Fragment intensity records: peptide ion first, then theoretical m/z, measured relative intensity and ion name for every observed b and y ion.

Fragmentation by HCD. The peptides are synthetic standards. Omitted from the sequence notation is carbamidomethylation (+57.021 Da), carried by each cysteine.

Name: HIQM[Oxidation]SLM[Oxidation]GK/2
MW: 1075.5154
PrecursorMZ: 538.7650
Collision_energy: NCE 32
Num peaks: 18
147.113 18 y1
204.134 42 y2
251.150 100 b2
307.142 3 b5(2+)
351.170 24 y3
379.209 9 b3
413.694 3 y7(2+)
437.202 2 b7(2+)
464.254 8 y4
470.236 4 y8(2+)
526.244 4 b4
551.286 13 y5
613.276 12 b5
726.360 17 b6
826.380 44 y7
873.396 10 b7
930.417 3 b8
939.464 27 y8

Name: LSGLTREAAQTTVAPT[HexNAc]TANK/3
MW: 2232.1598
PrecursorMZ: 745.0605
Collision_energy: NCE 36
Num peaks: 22
147.113 20 y1
201.123 40 b2
258.145 5 b3
261.156 67 y2
332.193 37 y3
433.241 50 y4
514.280 33 b10(2+)
564.804 12 b11(2+)
615.328 12 b12(2+)
628.378 12 b6
700.381 4 b14(2+)
757.420 12 b7
828.457 46 b8
834.420 28 y6
899.495 74 b9
905.457 23 y7
1004.526 20 y8
1027.553 54 b10
1128.601 17 b11
1229.648 26 b12
1328.717 42 b13
1399.754 100 b14

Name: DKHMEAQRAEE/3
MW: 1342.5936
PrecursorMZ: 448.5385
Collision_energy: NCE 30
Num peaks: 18
148.060 86 y1
191.098 7 b3(2+)
244.129 17 b2
321.139 36 b5(2+)
356.658 20 b6(2+)
381.188 52 b3
498.738 34 b8(2+)
504.241 57 y4
512.229 30 b4
534.256 23 b9(2+)
550.743 19 y9(2+)
598.777 63 b10(2+)
632.300 68 y5
641.271 13 b5
703.337 100 y6
712.308 7 b6
832.380 33 y7
963.420 12 y8

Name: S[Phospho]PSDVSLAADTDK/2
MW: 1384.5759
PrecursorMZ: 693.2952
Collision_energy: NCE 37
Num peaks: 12
147.113 37 y1
262.140 43 y2
265.058 22 b2
363.187 65 y3
478.214 43 y4
549.251 52 y5
620.289 71 y6
733.373 33 y7
820.405 100 y8
919.473 28 y9
1034.500 24 y10
1121.532 17 y11

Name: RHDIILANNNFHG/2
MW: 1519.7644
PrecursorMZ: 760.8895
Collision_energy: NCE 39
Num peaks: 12
213.098 100 y2
409.194 50 b3
522.278 35 b4
524.288 10 b9(2+)
614.309 9 y11(2+)
635.362 40 b5
748.446 41 b6
819.484 30 b7
933.526 24 b8
1047.569 9 b9
1112.585 9 y10
1161.612 29 b10

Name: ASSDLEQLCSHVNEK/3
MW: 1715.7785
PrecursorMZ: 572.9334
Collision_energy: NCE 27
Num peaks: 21
147.113 5 y1
159.076 30 b2
276.155 2 y2
361.135 5 b4
390.198 9 y3
437.198 5 y7(2+)
474.219 2 b5
489.267 4 y4
493.740 10 y8(2+)
557.769 20 y9(2+)
622.290 48 y10(2+)
626.326 5 y5
678.832 41 y11(2+)
713.358 9 y6
736.346 35 y12(2+)
779.862 100 y13(2+)
823.378 29 y14(2+)
873.388 15 y7
986.472 11 y8
1114.531 6 y9
1243.574 2 y10

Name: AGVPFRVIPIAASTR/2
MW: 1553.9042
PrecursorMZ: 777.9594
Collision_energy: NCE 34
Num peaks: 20
175.119 52 y1
228.134 10 b3
276.167 10 y2
420.758 5 b8(2+)
434.236 5 y4
469.285 19 b9(2+)
505.273 10 y5
542.335 5 y10(2+)
561.345 5 b11(2+)
628.357 14 b6
664.396 29 y12(2+)
715.410 100 y7
727.425 10 b7
828.494 38 y8
840.509 38 b8
927.562 33 y9
1050.646 10 b10
1121.683 14 b11
1192.720 10 b12
1380.800 5 b14

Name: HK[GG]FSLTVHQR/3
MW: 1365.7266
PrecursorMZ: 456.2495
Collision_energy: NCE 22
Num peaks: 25
175.119 7 y1
220.622 36 y3(2+)
270.156 22 y4(2+)
303.178 25 y2
307.656 2 b4(2+)
320.680 30 y5(2+)
364.198 11 b5(2+)
377.222 6 y6(2+)
380.204 12 b2
414.722 30 b6(2+)
420.738 3 y7(2+)
440.236 100 y3
464.256 7 b7(2+)
494.272 26 y8(2+)
527.273 4 b3
532.785 18 b8(2+)
539.305 49 y4
596.815 5 b9(2+)
614.305 7 b4
615.341 29 y9(2+)
640.353 45 y5
727.389 17 b5
753.437 4 y6
828.436 20 b6
927.505 12 b7